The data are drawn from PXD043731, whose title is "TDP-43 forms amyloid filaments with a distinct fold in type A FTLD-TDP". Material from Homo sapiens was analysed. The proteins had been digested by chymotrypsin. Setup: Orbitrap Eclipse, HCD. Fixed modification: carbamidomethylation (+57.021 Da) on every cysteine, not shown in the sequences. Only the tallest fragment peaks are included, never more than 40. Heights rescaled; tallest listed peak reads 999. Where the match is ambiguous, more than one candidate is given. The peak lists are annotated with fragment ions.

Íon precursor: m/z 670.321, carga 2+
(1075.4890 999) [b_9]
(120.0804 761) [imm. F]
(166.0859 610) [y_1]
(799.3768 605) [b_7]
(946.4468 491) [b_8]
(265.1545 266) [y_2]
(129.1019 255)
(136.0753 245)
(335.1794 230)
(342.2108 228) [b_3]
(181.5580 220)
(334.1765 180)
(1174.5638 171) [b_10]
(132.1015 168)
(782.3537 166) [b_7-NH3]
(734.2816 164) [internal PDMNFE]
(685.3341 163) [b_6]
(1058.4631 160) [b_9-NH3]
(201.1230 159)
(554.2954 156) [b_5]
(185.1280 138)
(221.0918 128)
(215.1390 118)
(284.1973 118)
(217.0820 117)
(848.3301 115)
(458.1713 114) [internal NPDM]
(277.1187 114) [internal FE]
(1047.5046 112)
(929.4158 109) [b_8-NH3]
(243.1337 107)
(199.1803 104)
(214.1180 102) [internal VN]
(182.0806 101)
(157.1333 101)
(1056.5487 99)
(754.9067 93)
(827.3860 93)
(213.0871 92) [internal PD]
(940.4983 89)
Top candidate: KVNPDMNFEVF
Confidence: 99%
Not ruled out: none in contention
Molecular formula: C61H90N14O18S | Share of listed intensity explained: 64% | Protein: Ras-related GTP-binding protein C (RRAGC, Q9HB90)